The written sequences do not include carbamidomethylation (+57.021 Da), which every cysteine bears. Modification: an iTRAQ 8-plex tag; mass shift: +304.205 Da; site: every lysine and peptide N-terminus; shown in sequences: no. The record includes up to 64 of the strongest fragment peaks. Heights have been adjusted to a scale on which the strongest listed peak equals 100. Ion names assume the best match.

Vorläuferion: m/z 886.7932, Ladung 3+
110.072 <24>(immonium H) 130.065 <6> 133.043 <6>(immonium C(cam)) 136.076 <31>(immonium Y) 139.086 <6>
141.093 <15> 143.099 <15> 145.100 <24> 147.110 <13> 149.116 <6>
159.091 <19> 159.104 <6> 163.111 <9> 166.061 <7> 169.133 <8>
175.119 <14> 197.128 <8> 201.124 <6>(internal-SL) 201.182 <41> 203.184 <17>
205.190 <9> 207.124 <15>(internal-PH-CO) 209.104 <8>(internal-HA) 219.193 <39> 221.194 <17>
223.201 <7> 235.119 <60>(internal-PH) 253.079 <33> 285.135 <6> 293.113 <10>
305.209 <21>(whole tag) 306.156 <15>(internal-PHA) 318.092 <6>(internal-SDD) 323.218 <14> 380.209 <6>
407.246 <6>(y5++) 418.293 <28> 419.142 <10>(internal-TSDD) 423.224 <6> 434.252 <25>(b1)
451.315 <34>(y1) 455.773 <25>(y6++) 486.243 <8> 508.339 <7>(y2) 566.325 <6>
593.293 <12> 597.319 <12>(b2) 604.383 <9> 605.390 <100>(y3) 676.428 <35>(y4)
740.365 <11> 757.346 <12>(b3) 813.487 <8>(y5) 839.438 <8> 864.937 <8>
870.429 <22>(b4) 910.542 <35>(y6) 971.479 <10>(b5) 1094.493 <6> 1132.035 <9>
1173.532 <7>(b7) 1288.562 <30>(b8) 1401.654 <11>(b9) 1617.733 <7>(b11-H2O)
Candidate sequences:
#1 EYCITSDDIFSLPHAPGK	0.99
Precursor error: -1.6 ppm | Matched intensity: 56% | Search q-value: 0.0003 | Protein: thioredoxin-disulfide reductase (NADPH) (C7M84_005499, A0A3R7N326) | Location: 275-292 | Taxon: Penaeus vannamei | Measured neutral mass: 2657.358 Da | Order taken from the database: S6-D7, F10-L12

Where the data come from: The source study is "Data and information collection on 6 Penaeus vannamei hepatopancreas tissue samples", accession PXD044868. This sample is of Penaeus vannamei origin. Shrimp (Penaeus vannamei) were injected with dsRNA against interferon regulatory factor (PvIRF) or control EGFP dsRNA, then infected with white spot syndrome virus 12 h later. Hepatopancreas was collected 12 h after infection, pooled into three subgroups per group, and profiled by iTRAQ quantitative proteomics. Conditions of this sample: material: hepatopancreas; treatment: white spot syndrome virus infection; time: 12 h post infection. Cleavage enzyme: trypsin. Recorded on Q Exactive HF.